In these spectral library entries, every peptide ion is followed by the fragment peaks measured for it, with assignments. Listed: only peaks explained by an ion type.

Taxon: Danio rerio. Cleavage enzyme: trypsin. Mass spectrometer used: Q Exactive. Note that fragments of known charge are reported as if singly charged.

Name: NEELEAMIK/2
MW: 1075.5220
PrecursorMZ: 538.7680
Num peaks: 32
102.055 75 E immonium
104.053 14 M immonium
129.102 35 y1-H2O
130.086 48 y1-NH3
147.113 91 y1
201.087 18 int(EA)
203.084 9 int(AM)
215.139 13 int(EL-CO)
216.098 100 a2
217.137 21 int(MI-CO)
225.124 13 int(EL-H2O)
226.082 54 b2-H2O
227.066 23 b2-NH3
243.134 21 int(EL)
244.093 77 b2
245.132 7 int(MI)
260.196 58 y2
314.171 29 int(LEA)
332.128 27 int(EAM)
354.165 22 int(EEL-H2O)
356.110 18 b3-NH3
372.177 6 int(EEL)
373.136 28 b3
391.238 20 y3
443.211 19 int(ELEA)
445.207 17 int(LEAM)
462.273 61 y4
573.306 17 y5-H2O
591.315 68 y5
704.400 84 y6
815.425 25 y7-H2O
833.441 82 y7
Match confidence: 99%

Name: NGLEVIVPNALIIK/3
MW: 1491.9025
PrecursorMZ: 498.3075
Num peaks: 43
129.102 7 y1-H2O
130.086 7 y1-NH3
143.118 3 int(GL-CO)
147.113 14 y1
171.113 3 int(GL)
172.072 8 b2
185.165 3 int(VI-CO)
187.144 32 y3++
197.128 2 int(VP)
201.123 4 int(EV-CO)
212.103 11 int(PN)
213.160 3 int(VI)
215.139 10 int(LE-CO)
229.117 4 int(EV)
243.134 4 int(LE)
260.197 9 y2
268.129 4 b3-NH3
283.140 28 int(PNA)
285.156 17 b3
299.172 5 int(NAL)
300.153 4 int(GLE)
324.189 3 int(LEV-H2O)
342.202 4 int(LEV)
373.280 6 y3
396.225 30 int(PNAL)
397.171 6 b4-NH3
399.225 3 int(GLEV)
414.198 25 b4
485.273 5 a5
486.366 4 y4
495.256 4 b5-H2O
496.239 13 b5-NH3
509.309 20 int(PNALI)
513.266 27 b5
557.401 7 y5
598.352 3 a6
609.319 4 b6-NH3
622.390 5 int(PNALII)
626.348 8 b6
671.444 14 y6
751.471 5 y7-NH3
768.497 100 y7
867.570 4 y8
Match confidence: 99%

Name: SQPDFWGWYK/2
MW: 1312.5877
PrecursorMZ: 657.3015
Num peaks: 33
101.071 4 Q immonium
120.081 18 F immonium
129.102 12 y1-H2O
130.087 7 y1-NH3
136.076 10 Y immonium
147.113 13 y1
159.091 10 W immonium
185.092 8 int(PD-CO)
188.102 5 a2
198.087 3 b2-H2O
199.071 15 b2-NH3
213.087 17 int(PD)
216.098 53 b2
244.109 5 int(WG)
292.166 2 y2-H2O
310.177 13 y2
334.157 2 int(FW)
360.154 13 int(PDF)
391.176 4 int(FWG)
407.173 1 int(GWY)
430.188 4 int(WGW)
496.257 11 y3
506.202 2 int(DFWG)
546.234 4 int(PDFW)
553.275 25 y4
603.255 11 int(PDFWG)
739.352 18 y5
789.333 11 int(PDFWGW)
886.424 27 y6
1001.446 21 y7
1080.503 2 y8-H2O
1098.502 100 y8
1208.549 3 y9-H2O
Match confidence: 99%

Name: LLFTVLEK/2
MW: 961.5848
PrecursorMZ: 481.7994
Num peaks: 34
102.055 3 E immonium
120.081 69 F immonium
129.102 15 y1-H2O
130.086 8 y1-NH3
147.113 16 y1
173.129 4 int(TV-CO)
185.164 4 int(VL-CO)
199.180 100 a2
201.123 8 int(TV)
213.160 4 int(VL)
215.139 3 int(LE-CO)
221.128 4 int(FT-CO)
227.175 24 b2
231.113 8 int(FT-H2O)
233.165 20 int(LF-CO)
243.133 5 int(LE)
249.123 7 int(FT)
258.145 10 y2-H2O
261.160 8 int(LF)
276.156 16 y2
314.208 3 int(TVL)
330.181 23 int(FTV-H2O)
342.203 3 int(VLE)
344.197 3 int(LFT-H2O)
348.192 10 int(FTV)
360.200 3 y6-NH3++
362.208 2 int(LFT)
389.240 25 y3
461.277 4 int(LFTV)
488.307 11 y4
589.355 16 y5
718.410 5 y6-H2O
736.423 79 y6
849.506 17 y7
Match confidence: 99%

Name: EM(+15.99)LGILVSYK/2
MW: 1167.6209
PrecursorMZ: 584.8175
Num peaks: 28
102.055 7 a1
129.102 23 y1-H2O
130.086 13 y1-NH3
136.076 19 Y immonium
143.118 8 int(LG-CO)
147.113 36 y1
171.112 7 int(LG)
185.165 3 int(LV-CO)
199.181 4 int(IL-CO)
213.086 19 b2-CH4SO
213.160 4 int(LV)
227.174 6 int(IL)
259.074 100 b2-H2O
277.085 34 b2
284.197 17 int(LGI)
292.166 4 y2-H2O
310.176 23 y2
372.157 29 b3-H2O
383.266 4 int(GILV)
390.168 4 b3
397.208 68 y3
429.180 61 b4-H2O
496.277 37 y4
542.264 13 b5-H2O
609.360 74 y5
722.444 16 y6
779.466 96 y7
892.548 82 y8
Match confidence: 99%

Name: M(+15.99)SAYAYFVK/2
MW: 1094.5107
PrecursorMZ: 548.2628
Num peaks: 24
120.081 99 F immonium
129.102 23 y1-H2O
130.086 25 y1-NH3
136.076 100 Y immonium
147.113 51 y1
171.076 12 b2-CH4SO
207.080 31 a2
235.075 45 b2
242.113 7 b3-CH4SO
246.181 26 y2
288.102 7 b3-H2O
306.111 14 b3
306.144 8 int(AYA)
382.178 17 int(AYF)
393.249 24 y3
395.710 8 y6++
398.170 10 int(YAY)
410.205 8 int(YFV)
556.315 24 y4
627.349 44 y5
790.412 41 y6
861.449 31 y7
930.469 14 y8-H2O
948.472 9 y8
Match confidence: 99%